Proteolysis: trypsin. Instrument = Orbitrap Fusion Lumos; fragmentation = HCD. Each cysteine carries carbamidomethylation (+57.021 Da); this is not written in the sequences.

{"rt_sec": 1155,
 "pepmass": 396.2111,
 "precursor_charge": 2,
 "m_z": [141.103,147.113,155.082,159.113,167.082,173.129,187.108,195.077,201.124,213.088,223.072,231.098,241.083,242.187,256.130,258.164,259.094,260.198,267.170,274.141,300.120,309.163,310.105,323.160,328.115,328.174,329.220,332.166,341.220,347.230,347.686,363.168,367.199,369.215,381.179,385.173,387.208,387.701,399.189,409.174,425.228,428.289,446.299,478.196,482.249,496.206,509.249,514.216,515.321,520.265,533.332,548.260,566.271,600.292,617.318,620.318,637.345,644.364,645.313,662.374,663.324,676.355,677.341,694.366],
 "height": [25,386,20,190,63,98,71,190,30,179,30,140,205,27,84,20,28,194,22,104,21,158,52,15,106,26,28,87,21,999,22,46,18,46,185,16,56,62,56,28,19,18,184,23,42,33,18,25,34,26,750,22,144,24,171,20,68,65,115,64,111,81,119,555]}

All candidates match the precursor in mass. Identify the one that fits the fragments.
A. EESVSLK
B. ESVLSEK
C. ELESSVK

Option A.

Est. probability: 98%
Ions assigned: 147.11 [y1+], 260.20 [y2+], 347.23 [y3+], 446.30 [y4+], 533.33 [y5+], 267.17 [y5++], 662.37 [y6+], 259.09 [b2+], 645.31 [b6+], 242.19 [y2-H2O+], 329.22 [y3-H2O+], 428.29 [y4-H2O+], 515.32 [y5-H2O+], 258.16 [y5-H2O++], 644.36 [y6-H2O+], 241.08 [b2-H2O+], 328.12 [b3-H2O+], 514.22 [b5-H2O+], 231.10 [a2+], 617.32 [a6+], 387.21 [precursor-H2O++], 387.70 [precursor-NH3++], 159.11 [SV-CO internal], 173.13 [SL-CO internal], 187.11 [SV internal], 201.12 [SL internal], 256.13 [SVS-H2O internal], 274.14 [SVS internal]